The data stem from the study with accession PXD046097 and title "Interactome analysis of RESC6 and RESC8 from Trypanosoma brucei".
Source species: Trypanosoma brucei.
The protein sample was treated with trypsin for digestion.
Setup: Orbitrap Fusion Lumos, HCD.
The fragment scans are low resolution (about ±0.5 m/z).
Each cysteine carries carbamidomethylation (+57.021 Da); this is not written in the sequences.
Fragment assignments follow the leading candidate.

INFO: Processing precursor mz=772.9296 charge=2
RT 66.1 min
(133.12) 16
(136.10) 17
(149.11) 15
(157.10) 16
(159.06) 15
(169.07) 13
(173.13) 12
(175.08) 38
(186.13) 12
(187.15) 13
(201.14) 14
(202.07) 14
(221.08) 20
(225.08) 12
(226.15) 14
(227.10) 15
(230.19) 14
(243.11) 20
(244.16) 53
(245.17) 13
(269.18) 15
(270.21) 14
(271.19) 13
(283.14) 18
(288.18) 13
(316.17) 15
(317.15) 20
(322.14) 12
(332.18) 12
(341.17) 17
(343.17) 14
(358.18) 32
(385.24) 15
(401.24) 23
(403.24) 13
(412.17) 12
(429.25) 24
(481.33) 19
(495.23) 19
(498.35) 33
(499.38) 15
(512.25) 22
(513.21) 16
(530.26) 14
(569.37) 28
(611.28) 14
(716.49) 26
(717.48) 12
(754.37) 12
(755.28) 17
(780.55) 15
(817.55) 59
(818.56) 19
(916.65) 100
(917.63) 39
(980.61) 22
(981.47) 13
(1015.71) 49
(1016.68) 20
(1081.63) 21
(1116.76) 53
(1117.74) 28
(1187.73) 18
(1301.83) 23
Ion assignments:
916.65	y8
817.55	y7
1116.76	y10
244.16	b2
1015.71	y9
917.63	y8 13C
175.08	y1
498.35	y4
358.18	b3
569.37	y5
1117.74	y10 13C
716.49	y6
429.25	b4
1301.83	y12
401.24	y3 or a4
512.25	b5-H2O
1016.68	y9 13C
818.56	y7 13C
481.33	y4-NH3
1187.73	y11
341.17	b3-NH3
157.10	y1-H2O
227.10	b2-NH3
499.38	y4 13C
226.15	b2-H2O
611.28	b6-H2O
530.26	b5
288.18	y2
717.48	y6 13C
412.17	b4-NH3
Hits:
1. DQNATVVTFAPLLR, probability 0.99
Formula: C69H113N19O21
Cleavages seen: 11 of 13
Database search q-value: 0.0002